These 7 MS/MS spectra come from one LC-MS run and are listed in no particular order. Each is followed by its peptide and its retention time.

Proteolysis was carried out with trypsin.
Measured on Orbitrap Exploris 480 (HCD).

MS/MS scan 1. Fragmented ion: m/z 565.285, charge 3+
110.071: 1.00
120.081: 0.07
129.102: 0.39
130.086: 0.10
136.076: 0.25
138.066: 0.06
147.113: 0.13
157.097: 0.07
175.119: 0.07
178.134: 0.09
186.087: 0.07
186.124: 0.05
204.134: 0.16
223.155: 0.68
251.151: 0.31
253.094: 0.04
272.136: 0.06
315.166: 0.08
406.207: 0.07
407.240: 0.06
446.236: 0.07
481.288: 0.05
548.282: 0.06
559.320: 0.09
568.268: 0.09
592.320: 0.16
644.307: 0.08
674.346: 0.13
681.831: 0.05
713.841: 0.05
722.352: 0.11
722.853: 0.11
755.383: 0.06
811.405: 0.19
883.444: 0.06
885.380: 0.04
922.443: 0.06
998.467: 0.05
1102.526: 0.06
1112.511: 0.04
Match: HIGVGQYQHDLNQGK
Estimated probability: 0.99
Fragment matches: immonium H (110.071) | y1-H2O (129.102) | y1-NH3 (130.086) | immonium Y (136.076) | y1 (147.113) | internal GV (157.097) | internal GQ (186.087) | y2-H2O (186.124) | y2 (204.134) | a2 (223.155) | b2 (251.151) | internal HD (253.094) | y3-NH3 (315.166) | y7++ (406.207) | b4 (407.240) | y4 (446.236) | y5 (559.320) | b10++ (568.268) | b6 (592.320) | y11++ (644.307) | y6 (674.346) | b12++ (681.831) | y13-NH3++ (713.841) | y13++ (722.352) | y13++ iso1 (722.853) | b7 (755.383) | y7 (811.405) | b8 (883.444) | y8-NH3 (922.443) | y9 (1102.526)
tR = 42.5 min

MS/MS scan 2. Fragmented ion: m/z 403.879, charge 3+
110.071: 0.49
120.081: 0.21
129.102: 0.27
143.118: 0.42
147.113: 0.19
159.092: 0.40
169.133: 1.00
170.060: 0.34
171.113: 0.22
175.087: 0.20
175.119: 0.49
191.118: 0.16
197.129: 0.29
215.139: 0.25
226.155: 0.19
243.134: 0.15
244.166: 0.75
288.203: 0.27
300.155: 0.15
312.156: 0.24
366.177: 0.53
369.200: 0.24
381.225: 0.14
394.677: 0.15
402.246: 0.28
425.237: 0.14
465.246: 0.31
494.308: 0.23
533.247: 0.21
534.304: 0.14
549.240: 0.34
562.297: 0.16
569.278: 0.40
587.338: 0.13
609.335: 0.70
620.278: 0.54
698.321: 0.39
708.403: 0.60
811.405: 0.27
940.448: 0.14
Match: VGLELEAEGHR
Estimated probability: 0.99
Fragment matches: immonium H (110.071) | a2 (129.102) | y1 (175.119) | internal GLE (300.155) | y3 (369.200) | y5 (569.278) | y6 (698.321) | y7 (811.405) | y8 (940.448)
tR = 48.3 min

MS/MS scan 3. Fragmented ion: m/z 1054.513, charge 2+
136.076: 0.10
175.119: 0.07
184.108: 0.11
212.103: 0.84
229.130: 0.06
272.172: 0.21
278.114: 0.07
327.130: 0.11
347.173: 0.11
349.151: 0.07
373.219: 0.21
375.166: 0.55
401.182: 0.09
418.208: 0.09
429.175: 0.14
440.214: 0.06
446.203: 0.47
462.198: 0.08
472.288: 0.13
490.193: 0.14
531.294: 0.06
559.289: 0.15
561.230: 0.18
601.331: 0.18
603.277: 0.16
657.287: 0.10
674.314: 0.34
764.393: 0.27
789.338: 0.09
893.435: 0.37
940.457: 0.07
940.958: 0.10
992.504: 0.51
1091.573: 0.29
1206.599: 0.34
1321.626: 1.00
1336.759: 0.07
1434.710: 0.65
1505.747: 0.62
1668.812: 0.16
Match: IDPNYAIDDVVEYEVTPR
Estimated probability: 0.99
Fragment matches: immonium Y (136.076) | y1 (175.119) | internal PN-CO (184.108) | internal PN (212.103) | y2 (272.172) | internal NY (278.114) | internal DPN (327.130) | internal NYA (349.151) | y3 (373.219) | internal PNY (375.166) | b4 (440.214) | internal PNYA (446.203) | y4 (472.288) | internal DPNY (490.193) | internal PNYAI (559.289) | y5 (601.331) | b5 (603.277) | b6-NH3 (657.287) | b6 (674.314) | y6 (764.393) | y7 (893.435) | y16++ (940.457) | y16++ iso1 (940.958) | y8 (992.504) | y9 (1091.573) | y10 (1206.599) | y11 (1321.626) | y12 (1434.710) | y13 (1505.747) | y14 (1668.812)
tR = 69.3 min

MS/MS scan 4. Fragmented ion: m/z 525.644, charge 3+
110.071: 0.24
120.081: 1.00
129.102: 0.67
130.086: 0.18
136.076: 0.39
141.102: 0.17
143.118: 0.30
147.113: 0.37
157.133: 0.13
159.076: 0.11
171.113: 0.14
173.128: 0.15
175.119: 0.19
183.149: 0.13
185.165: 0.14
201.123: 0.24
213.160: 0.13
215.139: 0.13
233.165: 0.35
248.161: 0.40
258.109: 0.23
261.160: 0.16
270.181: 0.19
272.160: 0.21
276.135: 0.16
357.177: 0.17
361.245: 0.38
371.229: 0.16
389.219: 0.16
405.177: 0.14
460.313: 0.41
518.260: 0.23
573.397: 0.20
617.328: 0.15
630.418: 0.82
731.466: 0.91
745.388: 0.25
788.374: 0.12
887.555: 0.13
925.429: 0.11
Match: LFQEVAGVTGIVLTK
Estimated probability: 0.99
Fragment matches: immonium F (120.081) | y1-H2O (129.102) | y1-NH3 (130.086) | internal VA-CO (143.118) | y1 (147.113) | internal TG (159.076) | internal VA (171.113) | internal VT-CO (173.128) | internal IV-CO (185.165) | internal VT (201.123) | internal IV (213.160) | internal LT (215.139) | a2 (233.165) | y2 (248.161) | internal QE (258.109) | b2 (261.160) | internal GIV (270.181) | internal TGI (272.160) | internal FQ (276.135) | internal QEV (357.177) | y3 (361.245) | internal VTGI (371.229) | b3 (389.219) | internal FQE (405.177) | y4 (460.313) | b4 (518.260) | y5 (573.397) | b5 (617.328) | y6 (630.418) | y7 (731.466) | b7 (745.388) | y9 (887.555)
tR = 69.1 min

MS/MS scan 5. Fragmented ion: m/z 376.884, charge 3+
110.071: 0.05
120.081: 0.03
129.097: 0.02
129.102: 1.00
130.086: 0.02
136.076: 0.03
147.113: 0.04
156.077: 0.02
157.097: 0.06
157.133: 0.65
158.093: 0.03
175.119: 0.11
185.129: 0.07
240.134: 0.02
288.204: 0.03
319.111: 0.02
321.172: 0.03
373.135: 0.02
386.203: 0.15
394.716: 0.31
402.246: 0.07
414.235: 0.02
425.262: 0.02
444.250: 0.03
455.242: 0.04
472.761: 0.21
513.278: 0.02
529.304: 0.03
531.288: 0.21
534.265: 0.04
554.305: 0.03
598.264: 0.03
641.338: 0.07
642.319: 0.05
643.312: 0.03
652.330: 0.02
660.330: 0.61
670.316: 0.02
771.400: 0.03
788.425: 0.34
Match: AIGVKEENIR
Estimated probability: 0.99
Fragment matches: internal GV-CO (129.102) | internal GV (157.097) | a2 (157.133) | y1-NH3 (158.093) | y1 (175.119) | b2 (185.129) | y2 (288.204) | internal EEN (373.135) | y6-NH3++ (386.203) | y6++ (394.716) | y3 (402.246) | internal GVKE (414.235) | y7++ (444.250) | y8++ (472.761) | y4-H2O (513.278) | y9++ (529.304) | y4 (531.288) | y5-H2O (642.319) | y5 (660.330) | y6-NH3 (771.400) | y6 (788.425)
tR = 40.3 min

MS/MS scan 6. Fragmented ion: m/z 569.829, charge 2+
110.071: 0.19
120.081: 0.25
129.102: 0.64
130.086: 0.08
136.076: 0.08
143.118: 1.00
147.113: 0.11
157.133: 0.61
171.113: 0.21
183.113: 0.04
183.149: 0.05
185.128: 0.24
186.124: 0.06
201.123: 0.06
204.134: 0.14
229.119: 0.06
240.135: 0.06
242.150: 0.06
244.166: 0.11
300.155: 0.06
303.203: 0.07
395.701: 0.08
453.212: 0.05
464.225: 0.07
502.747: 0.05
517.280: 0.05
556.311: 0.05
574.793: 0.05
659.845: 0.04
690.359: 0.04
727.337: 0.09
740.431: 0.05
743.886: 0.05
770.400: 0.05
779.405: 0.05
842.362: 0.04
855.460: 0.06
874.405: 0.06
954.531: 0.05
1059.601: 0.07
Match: ALVDLAYFVK
Estimated probability: 0.99
Fragment matches: immonium F (120.081) | y1-H2O (129.102) | y1-NH3 (130.086) | immonium Y (136.076) | y1 (147.113) | a2 (157.133) | b2 (185.128) | internal DLA (300.155) | y4 (556.311) | y6 (740.431) | y7 (855.460) | y8 (954.531)
tR = 71.3 min

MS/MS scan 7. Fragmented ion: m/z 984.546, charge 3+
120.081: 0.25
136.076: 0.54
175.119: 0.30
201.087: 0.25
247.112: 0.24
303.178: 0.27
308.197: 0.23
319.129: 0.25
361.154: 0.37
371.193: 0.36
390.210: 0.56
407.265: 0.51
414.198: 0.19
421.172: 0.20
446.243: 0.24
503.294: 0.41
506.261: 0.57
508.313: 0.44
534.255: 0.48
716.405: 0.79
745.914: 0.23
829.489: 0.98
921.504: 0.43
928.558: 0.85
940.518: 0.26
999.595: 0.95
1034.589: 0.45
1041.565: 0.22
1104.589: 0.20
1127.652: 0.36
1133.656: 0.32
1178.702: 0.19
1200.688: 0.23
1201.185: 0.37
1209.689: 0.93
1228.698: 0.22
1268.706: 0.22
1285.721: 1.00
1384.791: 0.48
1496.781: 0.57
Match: AELGYPPLVTPTSQIVGTQAVLNVLSGAR
Estimated probability: 0.99
Fragment matches: immonium Y (136.076) | y1 (175.119) | b2 (201.087) | y3 (303.178) | internal PPL (308.197) | b4 (371.193) | y4 (390.210) | internal PPLV (407.265) | internal PTSQ (414.198) | y5 (503.294) | a5 (506.261) | internal PPLVT (508.313) | b5 (534.255) | y7 (716.405) | y8 (829.489) | y9 (928.558) | b9 (940.518) | y10 (999.595) | b10 (1041.565) | y11 (1127.652) | y24-H2O++ (1200.688) | y24-NH3++ (1201.185) | y24++ (1209.689) | y12 (1228.698) | y13-NH3 (1268.706) | y13 (1285.721) | y14 (1384.791)
tR = 77.2 min